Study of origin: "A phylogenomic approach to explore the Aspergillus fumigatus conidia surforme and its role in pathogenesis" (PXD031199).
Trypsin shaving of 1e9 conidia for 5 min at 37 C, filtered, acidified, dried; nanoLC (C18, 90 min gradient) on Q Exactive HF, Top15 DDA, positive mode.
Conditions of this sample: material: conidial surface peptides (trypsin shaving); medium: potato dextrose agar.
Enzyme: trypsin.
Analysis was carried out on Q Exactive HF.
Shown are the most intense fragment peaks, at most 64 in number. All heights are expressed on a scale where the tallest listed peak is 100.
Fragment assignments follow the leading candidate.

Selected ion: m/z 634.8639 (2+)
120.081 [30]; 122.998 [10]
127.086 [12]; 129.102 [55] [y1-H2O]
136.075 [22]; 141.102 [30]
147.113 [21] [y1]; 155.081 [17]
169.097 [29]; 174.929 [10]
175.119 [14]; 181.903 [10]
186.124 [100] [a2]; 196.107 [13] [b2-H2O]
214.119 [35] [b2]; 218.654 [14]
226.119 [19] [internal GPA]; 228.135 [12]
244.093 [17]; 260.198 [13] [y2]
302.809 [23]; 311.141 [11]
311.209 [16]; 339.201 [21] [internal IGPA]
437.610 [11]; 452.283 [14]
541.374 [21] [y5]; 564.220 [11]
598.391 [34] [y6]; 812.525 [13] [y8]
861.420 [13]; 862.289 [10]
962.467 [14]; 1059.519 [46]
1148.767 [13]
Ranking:
#1 NVNETIGPALIK | 60%
#2 NVNETIAPAVIK | 40%
Measured neutral mass: 1267.713 Da